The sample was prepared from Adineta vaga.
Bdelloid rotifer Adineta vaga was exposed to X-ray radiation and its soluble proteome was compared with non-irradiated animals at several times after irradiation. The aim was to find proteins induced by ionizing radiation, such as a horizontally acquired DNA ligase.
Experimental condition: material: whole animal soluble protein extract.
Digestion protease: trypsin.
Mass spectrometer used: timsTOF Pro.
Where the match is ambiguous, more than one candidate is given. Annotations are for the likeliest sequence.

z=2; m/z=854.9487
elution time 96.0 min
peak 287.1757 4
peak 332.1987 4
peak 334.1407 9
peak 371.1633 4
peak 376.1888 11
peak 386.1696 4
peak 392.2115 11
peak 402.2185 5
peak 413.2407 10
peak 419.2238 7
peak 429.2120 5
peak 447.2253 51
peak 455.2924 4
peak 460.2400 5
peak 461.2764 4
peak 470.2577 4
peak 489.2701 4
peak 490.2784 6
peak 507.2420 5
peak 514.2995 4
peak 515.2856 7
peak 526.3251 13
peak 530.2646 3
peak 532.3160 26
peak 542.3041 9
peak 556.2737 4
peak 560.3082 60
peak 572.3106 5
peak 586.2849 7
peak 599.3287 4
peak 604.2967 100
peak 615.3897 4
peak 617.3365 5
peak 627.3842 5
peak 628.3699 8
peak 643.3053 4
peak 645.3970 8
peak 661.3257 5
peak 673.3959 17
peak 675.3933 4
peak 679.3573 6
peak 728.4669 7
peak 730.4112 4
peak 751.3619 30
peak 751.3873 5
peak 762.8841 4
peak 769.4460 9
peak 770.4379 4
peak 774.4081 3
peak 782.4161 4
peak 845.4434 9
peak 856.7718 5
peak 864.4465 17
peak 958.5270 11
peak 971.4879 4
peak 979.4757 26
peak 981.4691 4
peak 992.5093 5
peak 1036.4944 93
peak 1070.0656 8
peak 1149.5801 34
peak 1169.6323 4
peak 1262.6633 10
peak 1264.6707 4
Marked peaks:
- b3, 332.1987
- int AFD, 334.1407
- int FDL, 376.1888
- y4, 392.2115
- b4-H2O, 429.2120
- b4, 447.2253
- int FDLI, 489.2701
- y5, 507.2420
- a5, 532.3160
- b5-H2O, 542.3041
- b5, 560.3082
- y6-H2O, 586.2849
- y6, 604.2967
- a6, 645.3970
- b6, 673.3959
- b7, 730.4112
- y7, 751.3619
- y14++, 762.8841
- b8, 845.4434
- y8, 864.4465
- b9, 958.5270
- y9, 979.4757
- y10, 1036.4944
- y11, 1149.5801
- y12, 1262.6633
Call: LAFDLIGDLFPDGTSK
Probability: 99%
Other candidates: nothing close
Molecular formula: C79H121N17O25
Matched intensity: 74%
Cleavages seen: 11 of 15
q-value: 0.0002
Neutral mass: 1707.883 Da
Residues the ladder does not order: L1-A2, G13-K16